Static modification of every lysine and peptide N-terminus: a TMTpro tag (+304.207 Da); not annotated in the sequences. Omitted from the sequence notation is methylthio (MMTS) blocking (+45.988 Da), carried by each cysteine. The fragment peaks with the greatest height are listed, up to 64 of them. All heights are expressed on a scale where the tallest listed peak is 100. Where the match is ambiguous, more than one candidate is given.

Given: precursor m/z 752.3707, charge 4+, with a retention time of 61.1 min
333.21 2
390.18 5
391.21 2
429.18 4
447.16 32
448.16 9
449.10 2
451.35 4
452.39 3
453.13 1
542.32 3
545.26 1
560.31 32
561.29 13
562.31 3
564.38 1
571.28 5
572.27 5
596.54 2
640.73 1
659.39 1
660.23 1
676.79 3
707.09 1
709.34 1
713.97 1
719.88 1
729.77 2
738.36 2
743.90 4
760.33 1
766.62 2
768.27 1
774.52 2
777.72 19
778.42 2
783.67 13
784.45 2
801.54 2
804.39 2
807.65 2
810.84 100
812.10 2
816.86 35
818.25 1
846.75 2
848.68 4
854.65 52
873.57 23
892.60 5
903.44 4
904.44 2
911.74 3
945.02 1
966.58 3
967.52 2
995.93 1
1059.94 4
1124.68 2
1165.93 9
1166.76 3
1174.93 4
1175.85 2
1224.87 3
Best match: QQQEEEDLNLEDRGEETVLGGGTR
Assignment confidence: almost certain, 99%
Runners-up: none in contention
Matched intensity: 21%
Backbone bonds with an ion: 3 of 23
Measured neutral mass: 3005.454 Da
Matched peaks:
333.21 2 ?
390.18 5 y(4)
391.21 2 y(4) isotope
429.18 4 y(5)-18
447.16 32 y(5)
448.16 9 y(5) isotope
449.10 2 ?
451.35 4 ?
452.39 3 ?
453.13 1 ?
542.32 3 y(6)-18
545.26 1 ?
560.31 32 y(6)
561.29 13 ?
562.31 3 ?
564.38 1 ?
571.28 5 ?
572.27 5 ?
596.54 2 ?
640.73 1 ?
659.39 1 ?
660.23 1 ?
676.79 3 ?
707.09 1 ?
709.34 1 ?
713.97 1 ?
719.88 1 ?
729.77 2 ?
738.36 2 ?
743.90 4 ?
760.33 1 ?
766.62 2 ?
768.27 1 ?
774.52 2 ?
777.72 19 ?
778.42 2 ?
783.67 13 ?
784.45 2 ?
801.54 2 ?
804.39 2 ?
807.65 2 ?
810.84 100 ?
812.10 2 ?
816.86 35 ?
818.25 1 ?
846.75 2 ?
848.68 4 ?
854.65 52 ?
873.57 23 ?
892.60 5 ?
903.44 4 ?
904.44 2 ?
911.74 3 ?
945.02 1 ?
966.58 3 ?
967.52 2 ?
995.93 1 ?
1059.94 4 ?
1124.68 2 ?
1165.93 9 b(17)-18^2 or b(17)-17^2
1166.76 3 ?
1174.93 4 ?
1175.85 2 ?
1224.87 3 ?

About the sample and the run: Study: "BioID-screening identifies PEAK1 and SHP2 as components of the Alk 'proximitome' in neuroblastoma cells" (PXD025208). Sample from Homo sapiens. The study used BioID proximity labelling to identify proteins near the receptor tyrosine kinase ALK in neuroblastoma cells. Cells expressing inducible ALK-BirA* fusions were stimulated with ALKAL ligands with or without the ALK inhibitor lorlatinib. Biotinylated proteins were pulled down and quantified by TMT multiplexing. Recorded for this sample: strain: neuroblastoma cell line expressing inducible ALK-BirA*; material: cells; extract: streptavidin pull-down of biotinylated proteins. Enzymatic digestion was performed using trypsin. The mass spectrometer used was Orbitrap Fusion Lumos, with CID as the fragmentation method. Fragments were measured at unit resolution, so match them within 0.5 m/z.